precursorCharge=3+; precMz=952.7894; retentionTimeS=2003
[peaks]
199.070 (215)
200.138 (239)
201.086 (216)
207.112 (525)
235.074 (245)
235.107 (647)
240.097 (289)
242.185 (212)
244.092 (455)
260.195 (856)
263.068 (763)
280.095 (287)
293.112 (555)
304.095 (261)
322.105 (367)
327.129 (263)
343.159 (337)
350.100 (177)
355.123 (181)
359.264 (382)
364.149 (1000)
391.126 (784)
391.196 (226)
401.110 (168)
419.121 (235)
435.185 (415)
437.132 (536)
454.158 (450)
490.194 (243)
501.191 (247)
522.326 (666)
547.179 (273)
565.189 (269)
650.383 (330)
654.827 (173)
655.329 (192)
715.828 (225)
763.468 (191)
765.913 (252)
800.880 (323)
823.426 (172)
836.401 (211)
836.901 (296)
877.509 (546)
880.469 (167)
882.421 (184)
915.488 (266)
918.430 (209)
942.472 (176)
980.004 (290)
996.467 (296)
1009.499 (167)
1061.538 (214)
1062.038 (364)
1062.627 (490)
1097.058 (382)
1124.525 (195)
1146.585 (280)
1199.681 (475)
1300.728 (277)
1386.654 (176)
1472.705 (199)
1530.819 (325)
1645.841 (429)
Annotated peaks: 260.195 y(2); 359.264 y(3); 522.326 y(4); 650.383 y(5); 763.468 y(6); 877.509 y(7); 1062.627 y(8); 1199.681 y(9); 1300.728 y(10); 1530.819 y(12); 765.913 y(12)++; 1645.841 y(13); 823.426 y(13)++; 915.488 y(15)++; 980.004 y(16)++; 1061.538 y(17)++; 1097.058 y(18)++; 1146.585 y(19)++; 322.105 b(3); 437.132 b(4); 565.189 b(5); 242.185 y(2)-H2O; 304.095 b(3)-H2O; 419.121 b(4)-H2O; 501.191 b(5)-CH4SO; 547.179 b(5)-H2O; 201.086 int. EA; 207.112 int. AY-CO; 235.074 int. SM[+15.9949]; 235.107 int. AY; 244.092 int. DQ; 263.068 int. M[+15.9949]D; 293.112 int. YE; 343.159 int. DQV; 350.100 int. SM[+15.9949]D; 364.149 int. AYE; 391.126 int. M[+15.9949]DQ; 391.196 int. QYV; 435.185 int. AYEA; 490.194 int. M[+15.9949]DQV; 1062.038 y(17)++ 13C
Possible identities: {"SSM[+15.9949]DQVAYEALDTETHK[+57.0215]NIQYVLK": "85%", "SSM[+15.9949]DQVAYEALDTETH[+57.0215]KNIQYVLK": "5%"}
Modified residues: oxidation on M3 and carbamidomethylation on K17
Chemical formula: C123H194N32O44S
Bond coverage: 18 of 23
Source protein: Lipid/polyisoprenoid-binding YceI-like domain-containing protein (Fjoh_1781, A5FJ05)
Protein's organism: Flavobacterium johnsoniae
Order not fixed by the main ion series: S1-M3, A10-L11, T13-E14, L23-K24

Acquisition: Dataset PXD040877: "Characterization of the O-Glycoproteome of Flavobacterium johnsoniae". The origin of the sample is Flavobacterium johnsoniae UW101. Conditions of this sample: strain: UW101; material: soluble fraction; extract: SDS-PAGE gel bands, trypsin digest. Digest: trypsin. Instrument = Orbitrap Fusion Lumos.